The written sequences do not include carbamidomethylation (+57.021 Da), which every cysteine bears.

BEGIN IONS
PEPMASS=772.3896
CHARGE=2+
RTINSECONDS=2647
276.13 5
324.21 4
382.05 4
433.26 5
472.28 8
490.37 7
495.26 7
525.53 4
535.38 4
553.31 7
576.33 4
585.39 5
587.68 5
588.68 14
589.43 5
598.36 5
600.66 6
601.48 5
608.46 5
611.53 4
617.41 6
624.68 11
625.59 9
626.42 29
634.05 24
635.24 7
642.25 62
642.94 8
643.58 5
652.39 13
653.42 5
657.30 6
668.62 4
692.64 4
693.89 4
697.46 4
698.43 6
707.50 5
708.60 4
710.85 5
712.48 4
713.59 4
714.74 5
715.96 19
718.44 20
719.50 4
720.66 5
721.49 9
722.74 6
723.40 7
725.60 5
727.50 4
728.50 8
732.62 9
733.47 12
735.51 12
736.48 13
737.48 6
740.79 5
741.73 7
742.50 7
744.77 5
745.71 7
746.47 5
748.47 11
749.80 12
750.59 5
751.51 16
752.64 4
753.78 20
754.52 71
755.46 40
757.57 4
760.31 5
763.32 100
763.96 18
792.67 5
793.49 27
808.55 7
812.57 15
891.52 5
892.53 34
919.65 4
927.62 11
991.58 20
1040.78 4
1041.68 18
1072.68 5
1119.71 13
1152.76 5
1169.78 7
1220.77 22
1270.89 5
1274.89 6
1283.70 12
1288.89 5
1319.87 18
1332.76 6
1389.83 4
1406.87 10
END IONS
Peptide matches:
1. HSVTQVVGTYSEAR[Label:13C(6)15N(4)] [99%]
Backbone bonds with an ion: 9 of 13 | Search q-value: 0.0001 | From protein: Ribonuclease R (rnr, A0A0H3KBL1) | Location: 138-151 | Protein's organism: Staphylococcus aureus | Precursor neutral mass: 1542.765 Da
Assigned peaks: 472.28 is y4, 736.48 is y6, 793.49 is y7, 892.53 is y8, 991.58 is y9, 1119.71 is y10, 1220.77 is y11, 1319.87 is y12, 1406.87 is y13, 324.21 is b3, 553.31 is b5, 652.39 is b6, 751.51 is b7, 808.55 is b8, 1072.68 is b10, 617.41 is y5-H2O, 718.44 is y6-H2O, 1389.83 is y13-NH3, 535.38 is b5-H2O, 733.47 is b7-H2O, 891.52 is b9-H2O, 763.32 is precursor-H2O++, 653.42 is b6 isotope, 737.48 is y6 isotope, 752.64 is b7 isotope

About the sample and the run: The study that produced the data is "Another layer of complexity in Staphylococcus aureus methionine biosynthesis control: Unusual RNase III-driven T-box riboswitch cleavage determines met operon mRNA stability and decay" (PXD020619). The material is from Staphylococcus aureus subsp. aureus str. Newman. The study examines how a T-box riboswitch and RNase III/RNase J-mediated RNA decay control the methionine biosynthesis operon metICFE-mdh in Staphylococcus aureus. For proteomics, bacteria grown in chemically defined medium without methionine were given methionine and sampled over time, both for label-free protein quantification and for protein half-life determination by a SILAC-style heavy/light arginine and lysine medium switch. Proteins were subjected to digestion with trypsin. Fragmentation was carried out by CID. Fragments were measured at unit resolution, so match them within 0.5 m/z.